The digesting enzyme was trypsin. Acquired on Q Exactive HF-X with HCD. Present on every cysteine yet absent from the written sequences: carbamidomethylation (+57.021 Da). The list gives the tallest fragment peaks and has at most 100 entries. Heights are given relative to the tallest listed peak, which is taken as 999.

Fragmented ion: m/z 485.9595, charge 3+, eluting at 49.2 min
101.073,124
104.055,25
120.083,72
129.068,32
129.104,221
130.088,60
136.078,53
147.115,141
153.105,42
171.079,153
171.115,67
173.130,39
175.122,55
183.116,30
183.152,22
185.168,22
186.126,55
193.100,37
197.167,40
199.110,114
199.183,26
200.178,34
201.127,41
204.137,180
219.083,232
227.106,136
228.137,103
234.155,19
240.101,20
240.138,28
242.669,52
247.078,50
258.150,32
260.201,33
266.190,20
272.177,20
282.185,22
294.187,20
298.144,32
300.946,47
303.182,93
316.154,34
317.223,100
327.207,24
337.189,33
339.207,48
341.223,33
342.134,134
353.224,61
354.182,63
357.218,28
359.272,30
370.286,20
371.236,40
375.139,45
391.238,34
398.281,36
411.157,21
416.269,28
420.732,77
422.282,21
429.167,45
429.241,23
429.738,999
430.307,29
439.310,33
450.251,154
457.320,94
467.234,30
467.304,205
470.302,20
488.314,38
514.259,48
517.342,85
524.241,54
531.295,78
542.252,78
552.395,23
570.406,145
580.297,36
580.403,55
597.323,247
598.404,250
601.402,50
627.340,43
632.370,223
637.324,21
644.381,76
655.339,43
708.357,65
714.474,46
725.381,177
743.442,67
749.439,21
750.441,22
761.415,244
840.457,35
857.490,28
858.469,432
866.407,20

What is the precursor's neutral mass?
1454.857 Da, which is the difference m/z − 1.00728 multiplied by 3.

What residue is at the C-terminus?
That is lysine (K).

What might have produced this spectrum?
KVGLSIPEDSLLGK (99%)

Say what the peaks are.
y1-H2O: 129.10
y1-NH3: 130.09
y1: 147.12
y2-H2O: 186.13
a2: 200.18
y2: 204.14
b5-H2O++: 234.16
int(GLS-H2O): 240.14
int(GLS): 258.15
int(DSL-H2O): 298.14
int(DSL): 316.15
y3: 317.22
int(PED): 342.13
int(VGLS): 357.22
a4: 370.29
int(GLSI): 371.24
b4: 398.28
y8-H2O++: 420.73
int(PEDS): 429.17
int(DSLL): 429.24
y8++: 429.74
y4: 430.31
b5-H2O: 467.30
y5: 517.34
int(PEDSL): 542.25
a6: 570.41
b6: 598.40
y6: 632.37
int(PEDSLL): 655.34
y7: 761.42
y8-H2O: 840.46
y8: 858.47

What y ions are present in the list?
y1, y2, y3, y4, y5, y6, y7 and y8.

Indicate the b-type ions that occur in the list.
b4 and b6.

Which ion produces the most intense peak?
Assignment for m/z 429.738: y8++, i.e. the last 8 residues (PEDSLLGK), charge 2+.

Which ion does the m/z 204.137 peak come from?
The peak at m/z 204.137 comes from y2, that is, the last 2 residues (GK), charge 1+.